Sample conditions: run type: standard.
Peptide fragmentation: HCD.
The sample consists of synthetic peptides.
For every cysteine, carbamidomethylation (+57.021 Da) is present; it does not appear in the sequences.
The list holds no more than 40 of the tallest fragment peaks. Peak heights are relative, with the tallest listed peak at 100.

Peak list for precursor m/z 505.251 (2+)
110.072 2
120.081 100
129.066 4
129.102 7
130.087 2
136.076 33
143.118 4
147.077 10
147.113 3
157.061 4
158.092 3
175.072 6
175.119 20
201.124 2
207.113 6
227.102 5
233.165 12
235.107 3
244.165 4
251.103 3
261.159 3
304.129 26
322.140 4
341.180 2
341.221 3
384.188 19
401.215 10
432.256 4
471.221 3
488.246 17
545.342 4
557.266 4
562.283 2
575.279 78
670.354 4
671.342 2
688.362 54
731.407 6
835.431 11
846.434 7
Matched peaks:
ion	m/z
y1+	175.12
y3+	401.22
y4+	488.25
y5+	575.28
y6+	688.36
y7+	835.43
b2+	175.07
b3+	322.14
y1-NH3+	158.09
y3-NH3+	384.19
y4-NH3+	471.22
y5-H2O+	557.27
y6-H2O+	670.35
y6-NH3+	671.34
b2-H2O+	157.06
b3-H2O+	304.13
a2+	147.08
int LS	201.12
int SF-CO	207.11
int PE	227.10
int FL-CO	233.17
int SF	235.11
int FL	261.16
F immonium	120.08
First choice: SSFLSSPER
Confidence in the match: firm
Molecular formula: C43H68N12O16
Calculated monoisotopic mass: 1008.4876 Da
Explained intensity: 82%
Cleavages seen: 6 of 8
Observed mass: 1008.487 Da